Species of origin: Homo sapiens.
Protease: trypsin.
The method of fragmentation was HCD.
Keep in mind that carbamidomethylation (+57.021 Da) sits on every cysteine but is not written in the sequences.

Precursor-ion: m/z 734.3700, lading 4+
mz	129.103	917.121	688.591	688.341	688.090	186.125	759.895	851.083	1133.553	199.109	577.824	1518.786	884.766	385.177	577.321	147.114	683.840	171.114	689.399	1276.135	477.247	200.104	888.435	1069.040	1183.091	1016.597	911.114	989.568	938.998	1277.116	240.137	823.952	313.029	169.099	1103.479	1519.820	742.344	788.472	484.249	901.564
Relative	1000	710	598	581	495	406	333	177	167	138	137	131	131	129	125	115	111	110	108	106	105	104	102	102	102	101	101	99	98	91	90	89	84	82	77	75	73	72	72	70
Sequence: GKPTGEVEEMTEKPEMTAEEKQ[Deamidated]TLLK
Match confidence: 0.90
Mods: deamidation on Q22 | Elemental formula: C124H208N30O47S2 | Bonds covered: 11 of 25 | Protein match: Cilia- and flagella-associated protein 36 (CFAP36, Q96G28) | Position in protein: 302-327 | Species: Homo sapiens | Observed mass: 2933.451 Da | Residues the ladder does not order: G1-K2, G5-E6, E9-M10, T11-E12, P14-A18, E19-L25
Assignments:
- 129.103: y1-H2O
- 147.114: y1
- 169.099: b2-NH3
- 186.125: b2
- 385.177: internal-PTGE
- 688.090: y24⁴⁺
- 688.341: y24⁴⁺+i
- 688.591: y24⁴⁺+2i
- 759.895: y13²⁺
- 823.952: y14²⁺
- 851.083: y22³⁺
- 884.766: y23³⁺
- 917.121: y24³⁺
- 938.998: y16²⁺
- 989.568: y8
- 1069.040: y18²⁺
- 1133.553: y19²⁺
- 1183.091: y20²⁺
- 1276.135: y22²⁺
- 1518.786: y13